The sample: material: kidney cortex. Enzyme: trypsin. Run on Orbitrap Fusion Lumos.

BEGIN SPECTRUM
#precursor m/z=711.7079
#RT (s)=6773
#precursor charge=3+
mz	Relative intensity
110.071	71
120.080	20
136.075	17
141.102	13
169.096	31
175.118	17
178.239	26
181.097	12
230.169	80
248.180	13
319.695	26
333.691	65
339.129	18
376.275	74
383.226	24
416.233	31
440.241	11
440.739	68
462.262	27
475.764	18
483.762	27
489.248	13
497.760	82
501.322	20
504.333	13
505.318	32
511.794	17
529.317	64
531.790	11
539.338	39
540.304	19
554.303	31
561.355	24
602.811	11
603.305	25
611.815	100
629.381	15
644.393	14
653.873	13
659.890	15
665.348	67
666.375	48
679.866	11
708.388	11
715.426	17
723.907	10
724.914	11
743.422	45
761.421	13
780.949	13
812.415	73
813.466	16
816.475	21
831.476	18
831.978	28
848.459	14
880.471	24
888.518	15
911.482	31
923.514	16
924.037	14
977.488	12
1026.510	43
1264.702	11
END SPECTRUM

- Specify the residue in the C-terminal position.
  Lysine (K)

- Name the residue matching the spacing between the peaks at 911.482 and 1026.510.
  Between the peaks lies a gap of 115.028, matching aspartate (D), for which the residue mass is 115.027.

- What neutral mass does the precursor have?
  The m/z less the proton mass (1.00728), all multiplied by 3, is 2132.102 Da.

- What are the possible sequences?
  [+229.1629]-GEIHVDNIDVFC[+57.0215]EK[+229.1629]
ID confidence: secure, 99%

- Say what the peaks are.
  376.28 y1, 505.32 y2, 665.35 y3, 812.42 y4, 911.48 y5, 1026.51 y6, 416.23 b2, 529.32 b3, 666.38 b4, 333.69 b4++, 383.23 b5++, 880.47 b6, 440.74 b6++, 497.76 b7++, 554.30 b8++, 611.82 b9++, 977.49 b7-NH3, 489.25 b7-NH3++, 602.81 b9-H2O++, 603.31 b9-NH3++, 501.32 a3, 110.07 imm H, 120.08 imm F, 230.17 cleaved tag

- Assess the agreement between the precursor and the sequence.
  A theoretical m/z of 711.7065 puts the error at +1.9 ppm.

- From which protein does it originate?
  Probable imidazolonepropionase (AMDHD1, A0ABI7XTM4), residues 303 to 316.

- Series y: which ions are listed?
  y1, y2, y3, y4, y5 and y6.